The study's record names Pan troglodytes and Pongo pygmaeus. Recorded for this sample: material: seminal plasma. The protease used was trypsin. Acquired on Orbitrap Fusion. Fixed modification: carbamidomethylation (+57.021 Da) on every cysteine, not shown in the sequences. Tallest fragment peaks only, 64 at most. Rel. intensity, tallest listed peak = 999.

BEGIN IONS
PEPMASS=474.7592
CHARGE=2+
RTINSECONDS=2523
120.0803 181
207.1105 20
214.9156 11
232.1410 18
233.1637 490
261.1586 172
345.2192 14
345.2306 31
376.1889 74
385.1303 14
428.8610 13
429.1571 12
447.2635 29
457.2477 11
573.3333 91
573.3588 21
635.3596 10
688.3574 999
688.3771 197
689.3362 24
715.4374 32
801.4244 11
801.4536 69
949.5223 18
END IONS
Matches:
1. FLDVELGR, probability 0.99
Monoisotopic mass: 947.5076 Da; Matched intensity: 83%; Protein: CST3 isoform 1 (CK820_G0035224, A0A6D2XNN6); Protein positions: 89-96; Peptide ends: one end was not made by the enzyme; Order taken from the database: V4-E5, G7-R8
Annotated peaks: y6 = 688.3574; a2 = 233.1637; F immonium = 120.0803; b2 = 261.1586; y5 = 573.3333; b3 = 376.1889; y7 = 801.4536; y2 = 232.1410; y3 = 345.2192; b4-H2O = 457.2477